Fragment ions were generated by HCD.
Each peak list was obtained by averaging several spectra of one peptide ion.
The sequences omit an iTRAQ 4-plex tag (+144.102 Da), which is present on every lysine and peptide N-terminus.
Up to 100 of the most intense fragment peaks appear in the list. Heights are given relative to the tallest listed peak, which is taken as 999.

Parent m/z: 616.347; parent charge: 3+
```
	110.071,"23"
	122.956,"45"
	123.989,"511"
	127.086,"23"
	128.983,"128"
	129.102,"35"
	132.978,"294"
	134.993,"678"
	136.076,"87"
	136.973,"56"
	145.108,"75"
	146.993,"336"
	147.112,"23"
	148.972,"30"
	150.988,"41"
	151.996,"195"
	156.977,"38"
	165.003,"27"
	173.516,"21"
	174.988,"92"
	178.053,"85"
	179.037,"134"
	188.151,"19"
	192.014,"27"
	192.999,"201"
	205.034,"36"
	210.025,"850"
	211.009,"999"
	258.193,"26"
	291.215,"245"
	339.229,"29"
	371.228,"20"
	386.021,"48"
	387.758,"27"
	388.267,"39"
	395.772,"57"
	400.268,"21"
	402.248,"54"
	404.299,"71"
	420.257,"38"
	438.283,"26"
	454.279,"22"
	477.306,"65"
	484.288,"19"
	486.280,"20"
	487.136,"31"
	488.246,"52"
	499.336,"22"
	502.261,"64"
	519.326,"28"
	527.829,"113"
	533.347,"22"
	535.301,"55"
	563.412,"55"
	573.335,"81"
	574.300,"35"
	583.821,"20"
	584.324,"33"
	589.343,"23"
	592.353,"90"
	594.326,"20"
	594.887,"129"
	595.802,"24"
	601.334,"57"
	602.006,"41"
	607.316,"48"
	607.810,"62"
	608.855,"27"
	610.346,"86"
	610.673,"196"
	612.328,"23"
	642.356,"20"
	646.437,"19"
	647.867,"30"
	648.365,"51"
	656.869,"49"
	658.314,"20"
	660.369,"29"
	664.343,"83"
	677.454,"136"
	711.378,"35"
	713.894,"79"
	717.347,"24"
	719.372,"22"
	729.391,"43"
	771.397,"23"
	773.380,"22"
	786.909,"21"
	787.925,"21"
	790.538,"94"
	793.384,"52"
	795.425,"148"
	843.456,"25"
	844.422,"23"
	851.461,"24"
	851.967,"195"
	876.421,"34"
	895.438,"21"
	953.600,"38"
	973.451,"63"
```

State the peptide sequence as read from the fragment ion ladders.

Precursor (3+) at m/z 616.347: neutral mass 1846.019 Da.

The y-ion series, read from the C-terminus, with a start of 19.018 (water plus a proton):
y1 291.215: +272.197 = K(+144.10)
y2 563.412: +272.197 = K(+144.10)
y3 677.454: +114.042 = N
y4 790.538: +113.084 = L/I
y5 953.600: +163.062 = Y
End of the y ladder to MH+: 893.43 = an unread stretch

b ladder, read from the N-terminal end, beginning with a proton (1.007):
b1 258.193: +257.186 = L/I with the terminal +144.10
b3 535.301: +277.108 = tentatively N + Y, order unknown
b4 664.343: +129.042 = E
b5 793.384: +129.041 = E

Across the two ladders, b 793.384 to the complement of y 953.600: 101.05 = T

So far the sequence reads L<gap 277.108>EETYLNKK, with masses in place of the unread parts. Each L may be isoleucine.

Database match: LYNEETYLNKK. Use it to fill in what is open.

YN weighs 277.106, for the gap of 277.108.
Its calculated mass is 1846.020 Da, and the precursor gives 1846.019.

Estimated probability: 99%
Ions assigned: 291.215 = y1 | 610.673 = precursor-NH3³⁺ | 795.425 = y10²⁺ | 677.454 = y3 | 527.829 = y6²⁺ | 790.538 = y4 | 592.353 = y7²⁺ | 136.076 = immonium Y | 610.346 = precursor-H2O³⁺ | 664.343 = b4 | 713.894 = y9²⁺ | 145.108 = intact tag | 477.306 = y5²⁺ | 395.772 = y4²⁺ | 535.301 = b3 | 563.412 = y2 | 793.384 = b5 | 648.365 = y8-NH3²⁺ | 656.869 = y8²⁺ | 953.600 = y5 | 876.421 = b6-H2O | 647.867 = y8-H2O²⁺ | 339.229 = y3²⁺ | 258.193 = b1 | 786.909 = y10-NH3²⁺